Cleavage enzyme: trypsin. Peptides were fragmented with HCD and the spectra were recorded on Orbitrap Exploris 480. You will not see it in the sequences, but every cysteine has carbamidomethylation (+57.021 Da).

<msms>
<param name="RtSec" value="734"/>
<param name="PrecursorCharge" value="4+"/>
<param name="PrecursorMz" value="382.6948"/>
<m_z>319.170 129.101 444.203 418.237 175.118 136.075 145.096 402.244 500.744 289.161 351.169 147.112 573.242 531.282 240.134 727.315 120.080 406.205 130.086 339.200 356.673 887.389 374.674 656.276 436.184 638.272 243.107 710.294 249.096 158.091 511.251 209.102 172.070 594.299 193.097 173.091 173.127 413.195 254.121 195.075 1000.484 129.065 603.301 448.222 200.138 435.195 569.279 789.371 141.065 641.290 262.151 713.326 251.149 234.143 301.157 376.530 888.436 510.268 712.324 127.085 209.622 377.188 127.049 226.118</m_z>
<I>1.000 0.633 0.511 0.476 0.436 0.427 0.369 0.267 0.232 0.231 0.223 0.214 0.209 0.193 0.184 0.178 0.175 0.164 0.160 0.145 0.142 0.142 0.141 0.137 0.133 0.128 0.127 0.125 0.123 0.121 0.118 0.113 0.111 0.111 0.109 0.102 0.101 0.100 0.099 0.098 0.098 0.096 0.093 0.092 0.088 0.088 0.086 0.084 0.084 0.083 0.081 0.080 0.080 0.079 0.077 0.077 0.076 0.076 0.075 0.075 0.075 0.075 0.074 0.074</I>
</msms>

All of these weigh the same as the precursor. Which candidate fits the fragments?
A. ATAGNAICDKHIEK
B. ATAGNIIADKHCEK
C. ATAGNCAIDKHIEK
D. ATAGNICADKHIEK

Which one? B, ATAGNIIADKHCEK.

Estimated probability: 99%
Ion assignments: 147.112 y1+, 436.184 y3+, 573.242 y4+, 351.169 y5++, 444.203 y7++, 1000.484 y8+, 500.744 y8++, 173.091 b2+, 129.101 y1-H2O+, 130.086 y1-NH3+, 435.195 y7-H2O++, 226.118 b3-H2O+, 510.268 b6-H2O+, 511.251 b6-NH3+, 145.096 a2+, 243.107 int AGN